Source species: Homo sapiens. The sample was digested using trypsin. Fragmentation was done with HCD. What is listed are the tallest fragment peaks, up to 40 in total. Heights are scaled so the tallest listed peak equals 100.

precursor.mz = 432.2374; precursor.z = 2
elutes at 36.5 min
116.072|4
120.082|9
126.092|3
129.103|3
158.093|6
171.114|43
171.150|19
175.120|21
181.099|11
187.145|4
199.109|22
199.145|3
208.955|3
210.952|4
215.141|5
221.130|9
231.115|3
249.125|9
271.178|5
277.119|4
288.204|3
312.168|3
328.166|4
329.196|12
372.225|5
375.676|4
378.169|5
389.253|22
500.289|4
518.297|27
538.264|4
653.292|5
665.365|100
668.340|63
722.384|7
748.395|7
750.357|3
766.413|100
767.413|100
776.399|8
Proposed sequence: PTFETLR [near certain, 99%]
PTMs: none
Calculated mass: 862.4549 Da
Precursor error: +6.2 ppm
Neutral mass: 862.460 Da
Stretches of unproven order: none
Fragment ions:
175.120,y1
288.204,y2
389.253,y3
518.297,y4
665.365,y5
766.413,y6
199.109,b2
158.093,y1-NH3
271.178,y2-NH3
372.225,y3-NH3
500.289,y4-H2O
181.099,b2-H2O
328.166,b3-H2O
171.114,a2
187.145,int. TL-CO
215.141,int. TL
221.130,int. TF-CO
231.115,int. TF-H2O
249.125,int. TF
277.119,int. FE
378.169,int. TFE
120.082,immonium F